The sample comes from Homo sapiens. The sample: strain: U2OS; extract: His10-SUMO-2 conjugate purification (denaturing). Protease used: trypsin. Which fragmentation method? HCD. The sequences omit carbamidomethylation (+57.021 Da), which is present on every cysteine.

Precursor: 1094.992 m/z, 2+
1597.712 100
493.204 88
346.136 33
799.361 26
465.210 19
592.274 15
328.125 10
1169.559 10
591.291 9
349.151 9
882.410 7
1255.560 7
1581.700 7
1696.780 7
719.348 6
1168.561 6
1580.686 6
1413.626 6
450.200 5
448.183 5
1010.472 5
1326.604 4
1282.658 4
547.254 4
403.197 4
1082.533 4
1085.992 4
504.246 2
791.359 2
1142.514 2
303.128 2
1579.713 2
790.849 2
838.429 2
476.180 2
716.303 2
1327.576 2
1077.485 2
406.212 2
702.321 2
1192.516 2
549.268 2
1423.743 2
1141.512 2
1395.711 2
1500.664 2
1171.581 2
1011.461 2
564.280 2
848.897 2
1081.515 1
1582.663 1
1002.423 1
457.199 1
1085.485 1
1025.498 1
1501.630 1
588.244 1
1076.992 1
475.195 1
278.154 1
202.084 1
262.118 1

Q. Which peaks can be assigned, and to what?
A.
202.084 SN internal
262.118 NF internal
278.154 y2
328.125 b3-H2O
346.136 b3
349.151 SNF internal
406.212 y3
465.210 a4
475.195 b4-H2O
476.180 b4-NH3
493.204 b4
564.280 a5
588.244 PSSANM internal
591.291 y5
592.274 b5
702.321 y6-NH3
719.348 y6
790.849 y14-NH3++
799.361 y14++
848.897 y15++
882.410 y7
1010.472 y8
1085.992 precursor-H2O++
1141.512 y9
1142.514 y9 13C
1255.560 y10
1326.604 y11
1413.626 y12
1500.664 y13
1579.713 y14-H2O
1580.686 b14-H2O
1581.700 b14-H2O 13C
1597.712 y14
1696.780 y15

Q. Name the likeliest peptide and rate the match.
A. (+43.01)-TSNFVPSSANMQYQGQQMK
Confidence: 0.99

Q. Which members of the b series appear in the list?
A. b3, b4 and b5.